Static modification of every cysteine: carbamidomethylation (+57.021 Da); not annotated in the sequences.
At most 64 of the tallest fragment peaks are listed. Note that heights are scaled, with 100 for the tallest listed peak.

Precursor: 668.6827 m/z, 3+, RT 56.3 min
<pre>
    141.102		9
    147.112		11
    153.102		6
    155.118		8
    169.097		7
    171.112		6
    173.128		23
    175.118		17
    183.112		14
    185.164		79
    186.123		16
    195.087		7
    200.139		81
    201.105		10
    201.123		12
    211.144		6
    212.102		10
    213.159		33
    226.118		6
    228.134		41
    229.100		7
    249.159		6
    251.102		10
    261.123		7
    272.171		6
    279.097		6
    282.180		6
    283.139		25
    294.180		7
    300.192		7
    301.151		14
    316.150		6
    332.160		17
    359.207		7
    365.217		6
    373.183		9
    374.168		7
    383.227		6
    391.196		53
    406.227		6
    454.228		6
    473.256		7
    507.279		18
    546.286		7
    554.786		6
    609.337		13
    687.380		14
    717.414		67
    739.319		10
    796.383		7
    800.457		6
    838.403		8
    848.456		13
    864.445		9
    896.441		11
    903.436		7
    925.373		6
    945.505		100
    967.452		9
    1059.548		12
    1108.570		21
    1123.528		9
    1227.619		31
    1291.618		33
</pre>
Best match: LVSIDGKPNIEVEAM(ox)GSTK [90%]
Modified residues: oxidation on M15
Molecular formula: C85H146N22O31S
Error: +0.9 ppm
Intensity explained: 27%
Cleavages seen: 6 of 18
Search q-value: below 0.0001
Taxon: Phaeocystis antarctica
Residues whose order the peaks leave open: L1-V2, D5-K7, P8-E11, V12-T18
Assignments: 185.164 a2, 213.159 b2, 1291.618 y12, 1227.619 y12-CH4SO, 301.151 internal DGK, 896.441 y17^2, 147.112 y1, 864.445 y17-CH4SO^2, 838.403 y8, 546.286 y6-CH4SO, 903.436 y9-CH4SO, 796.383 y15^2, 300.192 b3, 261.123 y5-H2O^2, 282.180 b3-H2O, 454.228 internal PNIE, 316.150 internal SID

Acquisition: Organism(s): Phaeocystis antarctica. For digestion, trypsin was used. The spectra were recorded on Q Exactive.